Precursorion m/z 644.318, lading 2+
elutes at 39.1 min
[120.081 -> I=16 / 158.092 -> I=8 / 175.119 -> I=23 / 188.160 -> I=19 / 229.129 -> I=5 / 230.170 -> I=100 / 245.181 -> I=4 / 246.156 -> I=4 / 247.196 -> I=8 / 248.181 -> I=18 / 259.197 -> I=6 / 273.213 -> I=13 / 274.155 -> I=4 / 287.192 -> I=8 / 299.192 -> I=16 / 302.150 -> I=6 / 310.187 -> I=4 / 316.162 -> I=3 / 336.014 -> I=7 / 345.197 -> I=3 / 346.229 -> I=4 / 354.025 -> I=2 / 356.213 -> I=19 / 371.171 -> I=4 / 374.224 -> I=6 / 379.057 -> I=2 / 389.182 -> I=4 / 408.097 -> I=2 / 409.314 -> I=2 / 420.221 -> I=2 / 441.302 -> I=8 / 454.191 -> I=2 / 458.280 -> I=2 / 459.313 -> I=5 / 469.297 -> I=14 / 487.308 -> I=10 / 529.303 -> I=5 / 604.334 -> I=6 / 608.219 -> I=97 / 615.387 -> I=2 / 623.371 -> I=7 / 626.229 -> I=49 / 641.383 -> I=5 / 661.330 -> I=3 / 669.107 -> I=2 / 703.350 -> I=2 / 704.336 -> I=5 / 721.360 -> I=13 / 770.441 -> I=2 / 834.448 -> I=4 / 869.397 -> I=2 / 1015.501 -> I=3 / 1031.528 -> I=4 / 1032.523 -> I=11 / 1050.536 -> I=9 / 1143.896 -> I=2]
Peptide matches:
- [+229.1629]-GS[+79.9663]LPGFSSAR - secure, 99%
Molecular formula: C50[13C]4H88N14[15N]O19P
Monoisotopic mass: 1286.6223 Da
Explained intensity: 40%
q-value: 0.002
Species: Homo sapiens
Observed mass: 1286.621 Da
Peptide ends: one end was not made by the enzyme
Identified fragments: whole tag at 230.170, y1+ at 175.119, b2-H3PO4+ at 356.213, imm. F at 120.081, b3-H3PO4+ at 469.297, b1+ at 287.192, y1-NH3+ at 158.092, b5-H3PO4+ at 623.371, a1+ at 259.197, PGF internal at 302.150, y2-NH3+ at 229.129, y7-NH3+ at 704.336, y8+ at 834.448, PGFS internal at 389.182, y2+ at 246.156, y3-NH3+ at 316.162, b6-H3PO4+ at 770.441, b2+ at 454.191, y4+ at 420.221

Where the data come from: The sample derives from Homo sapiens. Recorded for this sample: strain: SGBS; material: preadipocyte cells; extract: TiO2-enriched phosphopeptides; multiplexed conditions: control and GPR146 knockdown, 3 replicates each. Proteins were proteolysed with trypsin. Instrument: Orbitrap Fusion Lumos (fragmentation by HCD).